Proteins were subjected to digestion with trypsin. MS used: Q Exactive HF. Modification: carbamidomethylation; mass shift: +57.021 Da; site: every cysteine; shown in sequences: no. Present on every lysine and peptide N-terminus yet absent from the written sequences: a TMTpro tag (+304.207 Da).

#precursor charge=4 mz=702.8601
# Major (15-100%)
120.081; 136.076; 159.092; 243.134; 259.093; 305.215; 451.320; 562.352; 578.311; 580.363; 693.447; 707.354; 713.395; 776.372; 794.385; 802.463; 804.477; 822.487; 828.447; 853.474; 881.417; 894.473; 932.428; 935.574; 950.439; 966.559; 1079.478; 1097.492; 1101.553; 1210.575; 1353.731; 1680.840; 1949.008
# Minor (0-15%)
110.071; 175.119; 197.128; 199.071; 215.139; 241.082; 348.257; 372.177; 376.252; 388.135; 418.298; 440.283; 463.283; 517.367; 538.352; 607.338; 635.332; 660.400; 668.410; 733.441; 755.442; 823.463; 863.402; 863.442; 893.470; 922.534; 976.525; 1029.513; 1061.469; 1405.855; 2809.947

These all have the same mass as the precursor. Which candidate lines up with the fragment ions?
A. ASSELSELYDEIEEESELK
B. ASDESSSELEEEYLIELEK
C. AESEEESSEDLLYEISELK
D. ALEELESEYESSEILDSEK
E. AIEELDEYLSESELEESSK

Option B.

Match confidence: 99%
Marked peaks: 136.076 is imm Y; 215.139 is int. EL-CO; 241.082 is int. EE-H2O; 243.134 is int. EL; 259.093 is int. EE; 305.215 is tag ion; 348.257 is a1; 372.177 is int. ELE; 376.252 is b1; 388.135 is int. EEE; 451.320 is y1; 463.283 is b2; 562.352 is y2-H2O; 578.311 is b3; 580.363 is y2; 693.447 is y3; 707.354 is b4; 776.372 is b5-H2O; 794.385 is b5; 804.477 is y4-H2O; 822.487 is y4; 863.402 is b6-H2O; 881.417 is b6; 935.574 is y5; 950.439 is b7-H2O; 1079.478 is b8-H2O; 1097.492 is b8; 1210.575 is b9